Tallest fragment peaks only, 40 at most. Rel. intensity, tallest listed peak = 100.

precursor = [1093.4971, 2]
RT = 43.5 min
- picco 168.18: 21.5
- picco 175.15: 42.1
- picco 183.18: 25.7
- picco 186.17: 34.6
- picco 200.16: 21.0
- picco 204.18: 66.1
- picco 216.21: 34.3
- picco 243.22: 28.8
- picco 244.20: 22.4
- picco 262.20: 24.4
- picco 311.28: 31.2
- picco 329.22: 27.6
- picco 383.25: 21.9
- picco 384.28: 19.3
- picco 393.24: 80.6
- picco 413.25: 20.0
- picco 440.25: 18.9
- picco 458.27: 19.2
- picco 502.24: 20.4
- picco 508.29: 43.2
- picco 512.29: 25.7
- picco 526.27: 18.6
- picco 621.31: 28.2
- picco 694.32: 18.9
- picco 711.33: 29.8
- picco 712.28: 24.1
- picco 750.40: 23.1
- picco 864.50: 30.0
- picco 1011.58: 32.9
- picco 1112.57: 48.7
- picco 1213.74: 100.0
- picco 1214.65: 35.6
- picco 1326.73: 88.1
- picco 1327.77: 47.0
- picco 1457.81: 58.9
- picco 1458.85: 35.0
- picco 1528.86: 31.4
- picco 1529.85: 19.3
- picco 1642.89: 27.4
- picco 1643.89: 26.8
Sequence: EAQNTNAMLTTFNEIDMSR
Match confidence: high
Competing matches: none
Mods: none
Chemical formula: C89H144N26O34S2
Mass error: +0.8 ppm
Explained intensity: 70%
Bonds covered: 15 of 18
Protein: Dihydrolipoyllysine-residue succinyltransferase component of 2-oxoglutarate dehydrogenase complex, mitochondrial (LOC409155, A0A7M7R3D9)
Location: 301-319
Peak assignments: 175.15 is y1, 262.20 is y2, 393.24 is y3, 508.29 is y4, 621.31 is y5, 750.40 is y6, 864.50 is y7, 1011.58 is y8, 1112.57 is y9, 1213.74 is y10, 1326.73 is y11, 1457.81 is y12, 1528.86 is y13, 1642.89 is y14, 329.22 is b3, 183.18 is b2-H2O, 311.28 is b3-H2O, 526.27 is b5-H2O, 711.33 is b7-H2O, 1214.65 is y10 iso1, 1327.77 is y11 iso1, 1458.85 is y12 iso1, 1529.85 is y13 iso1, 1643.89 is y14 iso1

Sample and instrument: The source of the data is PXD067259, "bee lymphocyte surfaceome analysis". Sample organism: Apis mellifera. Recorded for this sample: material: hemocytes; extract: cell-surface tryptic shaving peptides. For digestion, trypsin was used. Instrument = Orbitrap Exploris 240; fragmentation = HCD. The fragment scans are low resolution (about ±0.5 m/z).